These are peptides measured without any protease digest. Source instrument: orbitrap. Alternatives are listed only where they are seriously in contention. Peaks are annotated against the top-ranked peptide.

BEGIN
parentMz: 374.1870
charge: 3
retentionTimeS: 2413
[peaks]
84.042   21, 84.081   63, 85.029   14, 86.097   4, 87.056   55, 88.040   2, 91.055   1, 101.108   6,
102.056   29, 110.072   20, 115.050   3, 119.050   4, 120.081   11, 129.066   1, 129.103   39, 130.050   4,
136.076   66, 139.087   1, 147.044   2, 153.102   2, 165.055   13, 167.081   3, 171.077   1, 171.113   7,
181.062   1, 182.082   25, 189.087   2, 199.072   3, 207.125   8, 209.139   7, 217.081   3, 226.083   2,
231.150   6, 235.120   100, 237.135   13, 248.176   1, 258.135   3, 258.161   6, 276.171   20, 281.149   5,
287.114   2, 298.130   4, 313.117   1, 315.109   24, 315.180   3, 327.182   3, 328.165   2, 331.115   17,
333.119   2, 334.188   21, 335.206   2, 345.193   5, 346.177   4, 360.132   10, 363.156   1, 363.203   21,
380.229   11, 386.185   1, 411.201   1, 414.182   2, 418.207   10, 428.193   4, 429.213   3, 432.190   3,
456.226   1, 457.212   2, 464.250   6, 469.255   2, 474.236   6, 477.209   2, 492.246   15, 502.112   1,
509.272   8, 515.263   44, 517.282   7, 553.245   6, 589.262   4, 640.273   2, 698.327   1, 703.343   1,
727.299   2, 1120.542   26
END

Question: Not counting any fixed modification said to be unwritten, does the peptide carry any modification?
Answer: No, there is none to report.

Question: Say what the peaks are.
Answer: 182.082 (y1), 281.149 (y2), 418.207 (y3), 515.263 (y4), 258.135 (y4(2+)), 276.171 (b2), 363.203 (b3), 492.246 (b4), 703.343 (b6), 258.161 (b2-18), 345.193 (b3-18), 346.177 (b3-17), 474.236 (b4-18), 589.262 (b5-17), 101.108 (a1), 248.176 (a2), 335.206 (a3), 464.250 (a4), 1120.542 (p), 334.188 (int PHV), 84.081 (K-17 immonium), 87.056 (N immonium), 102.056 (E immonium), 110.072 (H immonium), 120.081 (F immonium), 136.076 (Y immonium)

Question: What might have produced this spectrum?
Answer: {"KFSENPHVY": "confident, 99%"}

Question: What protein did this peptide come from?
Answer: RNA/RNP complex-1-interacting phosphatase (DUSP11, O75319), residues 266 to 274.

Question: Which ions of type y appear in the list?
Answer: y1, y2, y3 and y4.